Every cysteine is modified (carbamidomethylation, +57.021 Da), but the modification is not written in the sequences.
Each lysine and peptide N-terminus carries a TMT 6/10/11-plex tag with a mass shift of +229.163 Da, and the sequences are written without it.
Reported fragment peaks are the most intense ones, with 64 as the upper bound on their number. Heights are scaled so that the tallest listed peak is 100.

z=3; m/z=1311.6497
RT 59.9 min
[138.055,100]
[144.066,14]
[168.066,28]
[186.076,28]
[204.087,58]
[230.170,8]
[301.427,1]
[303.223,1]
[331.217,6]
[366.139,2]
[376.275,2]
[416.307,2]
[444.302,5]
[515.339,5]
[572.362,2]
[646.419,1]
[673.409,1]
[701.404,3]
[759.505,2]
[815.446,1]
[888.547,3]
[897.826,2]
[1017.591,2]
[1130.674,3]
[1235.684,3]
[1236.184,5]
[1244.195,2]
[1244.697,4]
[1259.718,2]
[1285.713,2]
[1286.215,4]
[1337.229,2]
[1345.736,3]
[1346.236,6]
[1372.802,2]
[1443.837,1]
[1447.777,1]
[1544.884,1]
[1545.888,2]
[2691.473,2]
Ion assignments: y1 (376.275), y3 (646.419), y4 (759.505), y5 (888.547), y6 (1017.591), y7 (1130.674), y8 (1259.718), y9 (1372.802), y10 (1443.837), y11 (1544.884), b1 (331.217), b2 (444.302), b3 (515.339), b4 (572.362), b5 (701.404), b6 (815.446), a1 (303.223), a2 (416.307), a5 (673.409), HexNAc fragment oxonium (138.055), HexNAc fragment oxonium (144.066), HexNAc-2H2O oxonium (168.066), HexNAc-H2O oxonium (186.076), HexNAc oxonium (204.087), HexHexNAc oxonium (366.139), Y0 2+ (1244.195), Y1 2+ (1345.736), cleaved tag (230.170), Y0 2+ 13C (1244.697), Y1 2+ 13C (1346.236), y11 13C (1545.888)
Best candidate: TLAGENQTALEIEELNRK, glycosylated (about 1445 Da of glycan, composition uncertain), taking the precursor as the M+1 isotope peak - very likely

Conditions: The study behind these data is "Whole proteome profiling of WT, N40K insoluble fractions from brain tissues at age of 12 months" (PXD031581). Species: Mus musculus. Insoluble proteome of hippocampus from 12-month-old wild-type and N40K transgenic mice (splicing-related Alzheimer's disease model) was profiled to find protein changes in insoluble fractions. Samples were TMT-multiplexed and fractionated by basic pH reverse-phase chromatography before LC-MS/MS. Experimental condition: run type: fraction series; material: hippocampus; time: 12 months of age; extract: RIPA-insoluble fraction (8 M urea, 2% SDS); tmt mix: wild type and N40K transgenic; fraction: 35. The protease here was trypsin. Precursors were fragmented using HCD; instrument: Q Exactive HF.